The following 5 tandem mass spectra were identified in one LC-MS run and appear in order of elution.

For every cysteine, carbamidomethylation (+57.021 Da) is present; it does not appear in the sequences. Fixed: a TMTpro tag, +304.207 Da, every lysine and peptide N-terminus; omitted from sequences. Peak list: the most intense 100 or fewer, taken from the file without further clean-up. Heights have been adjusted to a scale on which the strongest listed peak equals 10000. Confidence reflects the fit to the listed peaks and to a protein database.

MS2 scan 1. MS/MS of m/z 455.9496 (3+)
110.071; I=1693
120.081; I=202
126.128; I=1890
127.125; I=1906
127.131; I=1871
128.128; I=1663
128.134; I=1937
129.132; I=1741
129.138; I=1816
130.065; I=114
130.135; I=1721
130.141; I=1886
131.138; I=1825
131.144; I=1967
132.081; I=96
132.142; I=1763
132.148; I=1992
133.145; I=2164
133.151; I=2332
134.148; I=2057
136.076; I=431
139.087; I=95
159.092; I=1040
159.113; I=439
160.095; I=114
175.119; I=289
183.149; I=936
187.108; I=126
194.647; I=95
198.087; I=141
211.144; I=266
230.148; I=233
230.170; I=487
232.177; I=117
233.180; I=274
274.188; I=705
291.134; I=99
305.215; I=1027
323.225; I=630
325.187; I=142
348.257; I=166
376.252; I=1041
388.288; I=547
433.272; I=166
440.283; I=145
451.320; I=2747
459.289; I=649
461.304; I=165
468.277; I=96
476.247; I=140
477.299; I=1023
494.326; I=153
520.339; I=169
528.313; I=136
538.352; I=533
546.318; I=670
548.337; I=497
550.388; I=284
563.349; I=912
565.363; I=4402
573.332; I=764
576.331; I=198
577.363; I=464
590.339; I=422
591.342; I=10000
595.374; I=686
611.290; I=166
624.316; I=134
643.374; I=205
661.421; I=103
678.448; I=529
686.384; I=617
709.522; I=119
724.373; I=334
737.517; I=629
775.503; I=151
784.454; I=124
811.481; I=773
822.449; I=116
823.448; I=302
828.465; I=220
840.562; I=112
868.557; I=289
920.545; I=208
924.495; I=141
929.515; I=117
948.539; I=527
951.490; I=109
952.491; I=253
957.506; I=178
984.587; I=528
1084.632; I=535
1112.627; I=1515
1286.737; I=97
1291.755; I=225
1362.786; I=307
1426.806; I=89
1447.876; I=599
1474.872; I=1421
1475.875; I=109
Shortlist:
1. ATNPLNK (near certain, 99%)
Peaks accounted for:
reporter 126.128
reporter 127.125
reporter 127.131
reporter 128.128
reporter 128.134
reporter 129.132
reporter 129.138
reporter 130.135
reporter 130.141
reporter 131.138
reporter 131.144
reporter 132.142
reporter 132.148
reporter 133.145
reporter 133.151
reporter 134.148
PL-CO internal 183.149
PL internal 211.144
whole tag 305.215
NPL internal 325.187
a1 348.257
b1 376.252
y1 451.320
b2-H2O 459.289
b2 477.299
y2-NH3 548.337
a3 563.349
y2 565.363
b3-H2O 573.332
b3 591.342
y3-NH3 661.421
y3 678.448
y4 775.503
b5-NH3 784.454

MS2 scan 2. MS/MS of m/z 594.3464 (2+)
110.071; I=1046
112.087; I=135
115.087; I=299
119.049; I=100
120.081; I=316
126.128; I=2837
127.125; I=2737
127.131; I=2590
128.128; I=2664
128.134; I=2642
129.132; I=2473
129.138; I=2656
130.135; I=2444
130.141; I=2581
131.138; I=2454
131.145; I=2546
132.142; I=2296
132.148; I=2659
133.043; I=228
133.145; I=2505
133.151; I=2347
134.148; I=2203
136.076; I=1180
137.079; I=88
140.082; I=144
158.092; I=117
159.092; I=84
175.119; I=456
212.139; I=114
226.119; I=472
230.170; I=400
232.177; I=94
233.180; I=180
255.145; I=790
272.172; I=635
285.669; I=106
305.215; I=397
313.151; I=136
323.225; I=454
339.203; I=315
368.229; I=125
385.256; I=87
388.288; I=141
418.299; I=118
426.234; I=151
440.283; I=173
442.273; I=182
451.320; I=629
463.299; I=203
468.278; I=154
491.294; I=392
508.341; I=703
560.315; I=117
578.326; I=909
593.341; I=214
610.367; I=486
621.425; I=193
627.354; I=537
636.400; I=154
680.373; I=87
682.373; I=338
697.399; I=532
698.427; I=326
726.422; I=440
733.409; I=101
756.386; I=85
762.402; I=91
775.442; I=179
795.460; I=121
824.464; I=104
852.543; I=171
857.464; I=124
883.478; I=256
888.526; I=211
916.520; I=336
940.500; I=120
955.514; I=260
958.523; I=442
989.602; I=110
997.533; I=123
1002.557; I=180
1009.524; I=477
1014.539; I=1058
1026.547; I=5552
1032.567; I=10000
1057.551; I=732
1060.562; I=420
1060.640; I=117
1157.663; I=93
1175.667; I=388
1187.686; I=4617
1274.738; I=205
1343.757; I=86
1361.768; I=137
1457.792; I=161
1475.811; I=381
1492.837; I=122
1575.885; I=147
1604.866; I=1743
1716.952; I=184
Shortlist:
1. WSPQIPR (very likely, 90%)
Peaks accounted for:
R-NH3 immonium 112.087
reporter 126.128
reporter 127.125
reporter 127.131
reporter 128.128
reporter 128.134
reporter 129.132
reporter 129.138
reporter 130.135
reporter 130.141
reporter 131.138
reporter 131.145
reporter 132.142
reporter 132.148
reporter 133.145
reporter 133.151
reporter 134.148
y1-NH3 158.092
W immonium 159.092
y1 175.119
y2-NH3 255.145
y2 272.172
whole tag 305.215
y3-NH3 368.229
y3 385.256
a1 463.299
b1 491.294
b2-H2O 560.315
b2 578.326
y5 610.367
y6-NH3 680.373
y6 697.399
a5 888.526
b5 916.520
p 1187.686

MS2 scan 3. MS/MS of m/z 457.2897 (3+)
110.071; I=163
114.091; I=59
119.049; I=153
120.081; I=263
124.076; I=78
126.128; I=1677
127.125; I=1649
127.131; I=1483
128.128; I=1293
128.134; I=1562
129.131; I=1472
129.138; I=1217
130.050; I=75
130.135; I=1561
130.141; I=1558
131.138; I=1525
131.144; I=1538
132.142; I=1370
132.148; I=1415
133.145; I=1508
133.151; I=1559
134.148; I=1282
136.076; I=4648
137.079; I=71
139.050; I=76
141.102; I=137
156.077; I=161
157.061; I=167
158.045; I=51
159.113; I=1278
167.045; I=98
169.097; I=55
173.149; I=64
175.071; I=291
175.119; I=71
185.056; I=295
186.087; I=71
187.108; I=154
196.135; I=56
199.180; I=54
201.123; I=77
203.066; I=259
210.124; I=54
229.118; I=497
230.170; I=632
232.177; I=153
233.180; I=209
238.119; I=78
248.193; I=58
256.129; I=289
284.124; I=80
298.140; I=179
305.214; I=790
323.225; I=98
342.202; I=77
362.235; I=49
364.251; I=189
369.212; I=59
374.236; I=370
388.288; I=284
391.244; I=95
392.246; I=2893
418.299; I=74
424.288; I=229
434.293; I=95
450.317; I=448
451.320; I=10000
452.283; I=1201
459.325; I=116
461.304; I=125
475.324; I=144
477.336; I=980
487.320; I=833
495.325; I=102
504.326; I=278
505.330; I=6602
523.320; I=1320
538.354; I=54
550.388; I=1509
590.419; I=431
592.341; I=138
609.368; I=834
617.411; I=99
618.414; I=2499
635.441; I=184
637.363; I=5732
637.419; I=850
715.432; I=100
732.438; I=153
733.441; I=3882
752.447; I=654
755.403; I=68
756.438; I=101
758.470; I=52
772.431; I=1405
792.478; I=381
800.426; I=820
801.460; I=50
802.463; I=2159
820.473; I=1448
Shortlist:
1. SLLDSVK (near certain, 99%)
Peaks accounted for:
reporter 126.128
reporter 127.125
reporter 127.131
reporter 128.128
reporter 128.134
reporter 129.131
reporter 129.138
reporter 130.135
reporter 130.141
reporter 131.138
reporter 131.144
reporter 132.142
reporter 132.148
reporter 133.145
reporter 133.151
reporter 134.148
SV-CO internal 159.113
SV-H2O internal 169.097
DS-CO internal 175.071
DS-H2O internal 185.056
SV internal 187.108
LD-CO internal 201.123
DS internal 203.066
LD internal 229.118
whole tag 305.214
LLD internal 342.202
a1 364.251
b1 392.246
y1-NH3 434.293
y1 451.320
a2 477.336
b2-H2O 487.320
b2 505.330
y2 550.388
a3 590.419
b3 618.414
y3 637.419
b4-H2O 715.432
b4 733.441
y4 752.447
a5 792.478
b5-H2O 802.463
b5 820.473

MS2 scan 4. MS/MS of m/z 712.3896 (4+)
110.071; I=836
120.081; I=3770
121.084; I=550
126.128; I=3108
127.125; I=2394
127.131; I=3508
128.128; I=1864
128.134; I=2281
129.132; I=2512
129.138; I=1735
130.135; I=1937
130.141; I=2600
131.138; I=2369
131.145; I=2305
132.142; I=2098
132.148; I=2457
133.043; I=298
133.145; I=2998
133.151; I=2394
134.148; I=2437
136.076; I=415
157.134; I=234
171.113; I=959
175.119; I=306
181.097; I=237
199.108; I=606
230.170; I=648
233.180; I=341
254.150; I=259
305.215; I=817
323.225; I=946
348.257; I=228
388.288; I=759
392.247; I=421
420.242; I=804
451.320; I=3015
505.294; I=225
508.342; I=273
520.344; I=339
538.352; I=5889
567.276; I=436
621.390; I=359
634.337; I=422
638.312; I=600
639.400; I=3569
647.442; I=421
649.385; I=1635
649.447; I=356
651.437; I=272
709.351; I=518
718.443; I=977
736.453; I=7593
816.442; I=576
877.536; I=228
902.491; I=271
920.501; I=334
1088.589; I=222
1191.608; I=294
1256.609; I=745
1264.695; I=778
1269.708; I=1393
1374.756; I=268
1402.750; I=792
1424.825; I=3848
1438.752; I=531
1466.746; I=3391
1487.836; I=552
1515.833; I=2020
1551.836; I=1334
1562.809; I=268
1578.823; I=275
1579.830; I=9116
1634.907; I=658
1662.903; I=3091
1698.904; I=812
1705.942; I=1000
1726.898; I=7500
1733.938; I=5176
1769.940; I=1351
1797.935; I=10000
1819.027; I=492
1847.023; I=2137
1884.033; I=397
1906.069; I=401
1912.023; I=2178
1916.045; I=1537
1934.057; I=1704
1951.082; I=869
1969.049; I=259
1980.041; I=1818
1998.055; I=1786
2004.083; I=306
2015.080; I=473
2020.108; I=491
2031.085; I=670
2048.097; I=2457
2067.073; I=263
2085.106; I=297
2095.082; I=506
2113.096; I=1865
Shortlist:
1. DM[Oxidation]AAFNERPIIFALSNPTSK (very likely, 90%)
Peaks accounted for:
F immonium 120.081
F immonium 13C 121.084
reporter 126.128
reporter 127.125
reporter 127.131
reporter 128.128
reporter 128.134
reporter 129.132
reporter 129.138
reporter 130.135
reporter 130.141
reporter 131.138
reporter 131.145
reporter 132.142
reporter 132.148
reporter 133.145
reporter 133.151
reporter 134.148
whole tag 305.215
a1 392.247
b1 420.242
y1 451.320
y2-H2O 520.344
y2 538.352
b2 567.276
y3-H2O 621.390
b3 638.312
y3 639.400
b4 709.351
y4-H2O 718.443
y4 736.453
y6-NH3 920.501
b8-CH4SO 1191.608
b11 1578.823

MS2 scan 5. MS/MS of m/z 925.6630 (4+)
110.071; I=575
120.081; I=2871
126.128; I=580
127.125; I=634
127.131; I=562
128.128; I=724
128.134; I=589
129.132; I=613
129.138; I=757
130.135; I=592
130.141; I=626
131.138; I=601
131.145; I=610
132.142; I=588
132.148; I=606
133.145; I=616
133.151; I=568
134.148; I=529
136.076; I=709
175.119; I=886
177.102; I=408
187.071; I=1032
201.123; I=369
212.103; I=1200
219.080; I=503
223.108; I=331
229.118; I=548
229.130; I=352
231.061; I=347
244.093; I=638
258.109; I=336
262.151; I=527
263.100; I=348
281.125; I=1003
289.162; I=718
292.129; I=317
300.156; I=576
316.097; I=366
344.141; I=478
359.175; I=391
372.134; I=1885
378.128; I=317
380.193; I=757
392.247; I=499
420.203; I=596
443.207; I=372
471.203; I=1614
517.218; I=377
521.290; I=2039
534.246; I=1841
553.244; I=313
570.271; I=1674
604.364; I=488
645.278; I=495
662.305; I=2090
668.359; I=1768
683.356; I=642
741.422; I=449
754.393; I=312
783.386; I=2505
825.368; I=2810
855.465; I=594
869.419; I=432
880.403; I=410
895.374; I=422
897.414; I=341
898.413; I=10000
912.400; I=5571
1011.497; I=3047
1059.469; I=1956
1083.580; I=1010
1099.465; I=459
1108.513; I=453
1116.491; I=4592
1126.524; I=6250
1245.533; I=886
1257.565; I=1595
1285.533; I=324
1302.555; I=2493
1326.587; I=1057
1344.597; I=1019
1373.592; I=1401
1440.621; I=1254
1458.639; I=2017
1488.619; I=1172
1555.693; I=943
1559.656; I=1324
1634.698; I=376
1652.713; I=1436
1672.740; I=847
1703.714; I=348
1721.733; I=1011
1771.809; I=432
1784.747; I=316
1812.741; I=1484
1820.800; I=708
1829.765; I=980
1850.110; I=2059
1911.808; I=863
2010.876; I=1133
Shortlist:
1. SEFDDIDMSNPNCVVIADAGEGFSYQNMNR (near certain, 99%)
Peaks accounted for:
F immonium 120.081
reporter 126.128
reporter 127.125
reporter 127.131
reporter 128.128
reporter 128.134
reporter 129.132
reporter 129.138
reporter 130.135
reporter 130.141
reporter 131.138
reporter 131.145
reporter 132.142
reporter 132.148
reporter 133.145
reporter 133.151
reporter 134.148
Y immonium 136.076
y1 175.119
AD internal 187.071
DI-CO internal 201.123
NP internal 212.103
MS internal 219.080
DI internal 229.118
DD internal 231.061
DAG internal 244.093
ADA internal 258.109
y2 289.162
YQ internal 292.129
IAD internal 300.156
CVV internal 359.175
PNC internal 372.134
FDD internal 378.128
b1 392.247
y3 420.203
PNCV internal 471.203
y4-NH3 517.218
b2 521.290
y4 534.246
PNCVV internal 570.271
y5-NH3 645.278
y5 662.305
b3 668.359
PNCVVI internal 683.356
b4 783.386
y6 825.368
b5-H2O 880.403
y7-NH3 895.374
b5 898.413
y7 912.400
b6 1011.497
y8 1059.469
y9-NH3 1099.465
b7-H2O 1108.513
y9 1116.491
b7 1126.524
y10 1245.533
b8 1257.565
y11-NH3 1285.533
y11 1302.555
b9-H2O 1326.587
b9 1344.597
y12 1373.592
b10-H2O 1440.621
b10 1458.639
y13 1488.619
b11 1555.693
y14 1559.656
b12-NH3 1652.713
y15 1672.740
y16 1771.809
b13-NH3 1812.741
b13 1829.765
b14-NH3 1911.808
b15-NH3 2010.876

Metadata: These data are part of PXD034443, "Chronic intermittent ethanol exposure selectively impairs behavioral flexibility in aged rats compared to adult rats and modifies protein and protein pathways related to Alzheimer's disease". The sample material stems from Rattus norvegicus. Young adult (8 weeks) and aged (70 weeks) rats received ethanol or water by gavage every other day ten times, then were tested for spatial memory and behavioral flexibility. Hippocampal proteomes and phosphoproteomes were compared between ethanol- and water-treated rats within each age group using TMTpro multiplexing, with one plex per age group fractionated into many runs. The sample: material: hippocampus; time: young adult (8 weeks old at start); tmt mix: ethanol gavage and water gavage rats; fraction: 11. Cleaved with trypsin. Note that the instrument was Q Exactive HF.